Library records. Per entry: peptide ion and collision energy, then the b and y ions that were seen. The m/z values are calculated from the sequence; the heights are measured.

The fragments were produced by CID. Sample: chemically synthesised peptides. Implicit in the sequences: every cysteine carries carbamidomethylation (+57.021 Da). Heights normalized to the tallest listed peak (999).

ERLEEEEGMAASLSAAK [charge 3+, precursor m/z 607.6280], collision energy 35
#1 200.121 11 b3 2+
#2 218.150 19 y2
#3 245.155 3 y5 2+
#4 286.151 13 b2
#5 289.187 103 y3
#6 324.190 8 y7 2+
#7 329.164 8 b5 2+
#8 359.708 30 y8 2+
#9 376.219 260 y4
#10 393.685 12 b6 2+
#11 399.235 16 b3
#12 425.229 56 y9 2+
#13 453.739 49 y10 2+
#14 458.206 117 b7 2+
#15 486.717 134 b8 2+
#16 489.303 172 y5
#17 518.261 48 y11 2+
#18 528.278 61 b4
#19 552.237 501 b9 2+
#20 576.335 597 y6
#21 582.782 48 y12 2+
#22 587.756 999 b10 2+
#23 623.274 236 b11 2+
#24 647.303 619 y13 2+
#25 647.372 619 y7
#26 666.790 303 b12 2+
#27 718.409 445 y8
#28 723.332 220 b13 2+
#29 766.849 426 b14 2+
#30 768.367 34 y15 2+
#31 786.363 64 b6
#32 802.367 100 b15 2+
#33 846.417 10 y16 2+
#34 849.450 56 y9
#35 906.471 82 y10
#36 915.405 78 b7
#37 972.427 119 b8
#38 1035.514 8 y11
#39 1103.467 58 b9
#40 1174.505 6 b10
#41 1245.542 3 b11
#42 1332.574 1 b12

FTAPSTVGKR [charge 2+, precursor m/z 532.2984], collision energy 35
#1 175.119 60 y1
#2 249.123 96 b2
#3 303.214 45 y2
#4 320.160 12 b3
#5 324.195 34 y6 2+
#6 360.235 83 y3
#7 372.722 571 y7 2+
#8 408.240 999 y8 2+
#9 417.213 14 b4
#10 445.243 13 b9 2+
#11 458.764 207 y9 2+
#12 459.304 207 y4
#13 504.245 25 b5
#14 560.352 64 y5
#15 605.293 10 b6
#16 647.383 88 y6
#17 704.361 10 b7
#18 744.436 819 y7
#19 761.383 5 b8
#20 815.473 293 y8
#21 889.478 31 b9
#22 916.521 25 y9

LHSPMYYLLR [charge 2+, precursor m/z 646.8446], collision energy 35
#1 251.150 420 b2
#2 288.203 6 y2
#3 338.182 202 b3
#4 364.211 1 y5 2+
#5 365.173 1 b6 2+
#6 401.287 10 y3
#7 429.731 3 y6 2+
#8 435.235 10 b4
#9 478.257 12 y7 2+
#10 503.247 3 b8 2+
#11 521.773 22 y8 2+
#12 564.350 27 y4
#13 566.276 11 b5
#14 590.303 192 y9 2+
#15 727.414 17 y5
#16 729.339 13 b6
#17 858.454 11 y6
#18 892.402 9 b7
#19 955.507 872 y7
#20 1005.486 10 b8
#21 1042.539 999 y8
#22 1118.570 15 b9
#23 1179.598 2 y9

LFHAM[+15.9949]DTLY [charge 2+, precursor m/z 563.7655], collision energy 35
#1 182.081 345 y1
#2 235.132 7 b4 2+
#3 261.160 3 b2
#4 295.165 66 y2
#5 308.649 1 b5 2+
#6 366.163 5 b6 2+
#7 396.213 6 y3
#8 398.219 21 b3
#9 416.687 62 b7 2+
#10 433.689 1 y7 2+
#11 469.256 9 b4
#12 473.229 560 b8 2+
#13 511.240 14 y4
#14 616.291 29 b5
#15 658.275 6 y5
#16 729.312 20 y6
#17 731.318 37 b6
#18 832.366 175 b7
#19 866.371 12 y7
#20 945.450 999 b8
#21 1013.440 4 y8

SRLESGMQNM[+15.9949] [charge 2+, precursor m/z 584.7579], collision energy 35
#1 166.053 33 y1
#2 244.140 133 b2
#3 280.096 539 y2
#4 357.224 96 b3
#5 381.184 9 b7 2+
#6 408.155 402 y3
#7 445.213 11 b8 2+
#8 486.267 898 b4
#9 539.195 120 y4
#10 541.242 16 y9 2+
#11 573.299 306 b5
#12 596.217 131 y5
#13 630.321 140 b6
#14 683.249 625 y6
#15 761.361 897 b7
#16 812.291 64 y7
#17 889.420 999 b8
#18 925.375 213 y8
#19 1003.463 492 b9

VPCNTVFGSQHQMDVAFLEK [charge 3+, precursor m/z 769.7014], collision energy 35
#1 268.658 2 y4 2+
#2 276.155 41 y2
#3 357.159 76 b3
#4 389.239 80 y3
#5 411.224 21 y7 2+
#6 471.202 55 b4
#7 536.308 124 y4
#8 540.773 21 y9 2+
#9 572.250 105 b5
#10 607.345 175 y5
#11 609.303 449 y10 2+
#12 614.282 230 b11 2+
#13 671.318 136 b6
#14 673.332 36 y11 2+
#15 678.312 418 b12 2+
#16 706.413 426 y6
#17 716.848 155 y12 2+
#18 743.832 145 b13 2+
#19 745.359 516 y13 2+
#20 801.345 484 b14 2+
#21 818.893 999 y14 2+
#22 821.440 258 y7
#23 875.408 36 b8
#24 918.951 485 y16 2+
#25 952.481 530 y8
#26 959.932 130 b17 2+
#27 962.440 34 b9
#28 975.973 749 y17 2+
#29 1016.474 54 b18 2+
#30 1080.539 405 y9
#31 1080.996 405 b19 2+
#32 1090.499 147 b10
#33 1104.514 250 y19 2+
#34 1217.598 154 y10
#35 1227.557 48 b11
#36 1345.657 13 y11
#37 1432.689 5 y12
#38 1486.657 2 b13
#39 1489.710 21 y13
#40 1636.779 32 y14
#41 1700.752 2 b15

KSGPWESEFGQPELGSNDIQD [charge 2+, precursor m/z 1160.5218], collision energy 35
#1 370.208 2 b4
#2 375.187 5 y3
#3 490.214 2 y4
#4 553.251 3 b10 2+
#5 556.288 13 b5
#6 604.257 10 y5
#7 685.330 56 b6
#8 691.289 10 y6
#9 730.328 12 b13 2+
#10 748.311 59 y7
#11 772.362 31 b7
#12 786.870 5 b14 2+
#13 815.381 4 b15 2+
#14 858.897 7 b16 2+
#15 861.395 87 y8
#16 901.405 85 b8
#17 915.918 10 b17 2+
#18 973.432 44 b18 2+
#19 990.437 18 y9
#20 1029.974 147 b19 2+
#21 1048.473 178 b9
#22 1087.490 949 y10
#23 1094.003 167 b20 2+
#24 1105.495 73 b10
#25 1215.549 83 y11
#26 1233.553 999 b11
#27 1272.570 126 y12
#28 1330.606 17 b12
#29 1419.639 79 y13
#30 1459.649 126 b13
#31 1548.681 9 y14
#32 1572.733 246 b14
#33 1629.754 44 b15
#34 1635.713 50 y15
#35 1716.786 35 b16
#36 1764.756 14 y16
#37 1830.829 15 b17
#38 1945.856 25 b18

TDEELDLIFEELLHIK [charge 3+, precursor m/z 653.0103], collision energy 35
#1 199.132 5 y3 2+
#2 217.082 65 b2
#3 255.674 1 y4 2+
#4 260.197 7 y2
#5 312.216 2 y5 2+
#6 346.124 17 b3
#7 397.256 17 y3
#8 441.258 4 y7 2+
#9 475.167 19 b4
#10 510.340 20 y4
#11 514.792 24 y8 2+
#12 571.334 16 y9 2+
#13 588.251 13 b5
#14 623.424 12 y5
#15 627.876 15 y10 2+
#16 685.390 130 y11 2+
#17 703.278 5 b6
#18 741.932 252 y12 2+
#19 752.466 13 y6
#20 806.453 281 y13 2+
#21 816.362 11 b7
#22 849.417 10 b14 2+
#23 870.975 999 y14 2+
#24 881.509 11 y7
#25 905.959 3 b15 2+
#26 928.488 139 y15 2+
#27 929.446 55 b8
#28 1028.578 23 y8
#29 1076.515 4 b9
#30 1141.662 3 y9
#31 1205.557 2 b10
#32 1254.746 1 y10
#33 1334.600 3 b11
#34 1369.773 1 y11
#35 1447.684 2 b12
#36 1482.857 2 y12